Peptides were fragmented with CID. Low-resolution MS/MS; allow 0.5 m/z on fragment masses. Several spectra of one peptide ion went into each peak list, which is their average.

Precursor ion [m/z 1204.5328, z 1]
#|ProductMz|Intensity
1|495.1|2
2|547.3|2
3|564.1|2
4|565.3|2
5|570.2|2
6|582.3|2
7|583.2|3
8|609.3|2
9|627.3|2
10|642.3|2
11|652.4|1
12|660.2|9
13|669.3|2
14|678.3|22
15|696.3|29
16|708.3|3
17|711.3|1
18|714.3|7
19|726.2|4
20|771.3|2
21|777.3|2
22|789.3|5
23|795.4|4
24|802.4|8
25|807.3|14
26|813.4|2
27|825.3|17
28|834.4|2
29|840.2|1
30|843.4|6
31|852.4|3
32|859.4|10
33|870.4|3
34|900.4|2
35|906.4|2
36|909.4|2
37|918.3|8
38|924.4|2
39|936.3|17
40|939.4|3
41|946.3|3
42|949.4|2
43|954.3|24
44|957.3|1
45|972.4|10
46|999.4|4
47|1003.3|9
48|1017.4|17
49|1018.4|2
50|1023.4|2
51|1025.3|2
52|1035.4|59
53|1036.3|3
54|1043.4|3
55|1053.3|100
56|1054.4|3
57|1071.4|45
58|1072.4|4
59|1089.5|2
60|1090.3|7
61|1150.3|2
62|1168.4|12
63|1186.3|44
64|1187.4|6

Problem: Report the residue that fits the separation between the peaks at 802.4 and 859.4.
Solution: The gap comes to 57.0. The residue that fits is glycine (G), residue mass 57.0.

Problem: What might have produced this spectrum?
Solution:
  GGSGSGPTIEEVD - firm, 99%

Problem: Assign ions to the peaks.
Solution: 583.2 is b8-H2O | 696.3 is b9-H2O | 802.4 is y7 | 825.3 is b10-H2O | 859.4 is y8 | 954.3 is b11-H2O | 972.4 is b11 | 1003.3 is y10 | 1053.3 is b12-H2O | 1054.4 is b12-H2O isotope | 1071.4 is b12 | 1072.4 is b12 isotope

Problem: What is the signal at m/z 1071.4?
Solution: The m/z 1071.4 peak is b12, meaning the first 12 residues (GGSGSGPTIEEV), charge 1+.

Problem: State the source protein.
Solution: Heat shock 70 kDa protein 1B (Hspa1b, P0DMW1), residues 629 to 641 (other genes whose proteins hold it: 1).